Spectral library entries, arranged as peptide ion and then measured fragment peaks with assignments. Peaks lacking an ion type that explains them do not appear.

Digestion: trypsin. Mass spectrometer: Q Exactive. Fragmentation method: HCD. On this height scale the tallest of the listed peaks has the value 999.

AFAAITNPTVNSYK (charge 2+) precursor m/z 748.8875
120.080 | 452 = immonium F
129.102 | 95 = y1-H2O
130.086 | 55 = y1-NH3
136.075 | 140 = immonium Y
143.081 | 43 = internal AA
147.112 | 126 = y1
157.133 | 82 = internal AI-CO
181.097 | 46 = internal PT-H2O
185.128 | 88 = internal AI
191.117 | 581 = a2
199.107 | 53 = internal PT
214.118 | 49 = internal VN
215.138 | 65 = internal IT
216.097 | 81 = internal TN
219.112 | 750 = b2
256.164 | 98 = internal AAI
290.149 | 999 = b3
310.175 | 47 = y2
333.191 | 139 = a4
361.185 | 414 = b4
397.206 | 64 = y3
404.710 | 53 = y7++
412.219 | 74 = internal NPTV
446.274 | 41 = a5
474.268 | 43 = b5
494.222 | 48 = y4-NH3
511.248 | 242 = y4
610.315 | 93 = y5
711.360 | 54 = y6
790.402 | 53 = y7-H2O
791.383 | 47 = y7-NH3
808.416 | 558 = y7
922.461 | 139 = y8
1023.508 | 332 = y9
1136.588 | 109 = y10
Chance of being right: 0.99

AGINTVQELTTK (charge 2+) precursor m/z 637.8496
101.071 | 216 = a2
102.055 | 146 = immonium E
129.065 | 216 = b2
129.102 | 793 = y1-H2O
130.086 | 370 = y1-NH3
147.113 | 740 = y1
214.155 | 161 = a3
242.149 | 309 = b3
248.160 | 207 = y2
297.153 | 180 = internal NTV-H2O
311.170 | 288 = internal INT-H2O
315.167 | 138 = internal NTV
329.183 | 142 = internal INT
331.198 | 159 = y3-H2O
349.207 | 566 = y3
357.176 | 173 = internal VQE
462.291 | 488 = y4
508.767 | 315 = y9-NH3++
591.334 | 260 = y5
628.843 | 168 = prec-H2O++
701.380 | 164 = y6-H2O
702.366 | 389 = y6-NH3
719.393 | 999 = y6
818.465 | 709 = y7
919.500 | 422 = y8
1033.541 | 694 = y9
Chance of being right: 0.99

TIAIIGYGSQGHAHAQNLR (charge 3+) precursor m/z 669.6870
101.071 | 68 = immonium Q
110.071 | 104 = immonium H
136.075 | 190 = immonium Y
157.133 | 135 = internal IA-CO
175.119 | 118 = y1
185.128 | 117 = internal IA
187.144 | 999 = a2
193.097 | 59 = internal GY-CO
197.128 | 46 = b2-H2O
215.138 | 560 = b2
221.091 | 41 = internal GY
268.165 | 51 = b3-H2O
278.113 | 29 = internal GYG
286.175 | 529 = b3
288.203 | 36 = y2
371.264 | 43 = a4
399.260 | 125 = b4
402.244 | 64 = y3
473.746 | 39 = y8++
530.301 | 50 = y4
557.773 | 42 = y10-NH3++
566.292 | 30 = y10++
601.341 | 119 = y5
609.810 | 40 = y11++
629.312 | 46 = y12-H2O++
638.315 | 141 = y12++
719.845 | 74 = y13++
720.346 | 90 = y13++ isotope
738.396 | 165 = y6
739.385 | 75 = b15++
739.848 | 53 = y14-NH3++
748.359 | 346 = y14++
796.378 | 38 = y15-NH3++
804.900 | 238 = y15++
809.431 | 147 = y7
861.429 | 44 = y16++
896.957 | 72 = y17++
897.456 | 148 = y17++ isotope
946.484 | 51 = y8
1003.511 | 88 = y9
Chance of being right: 0.99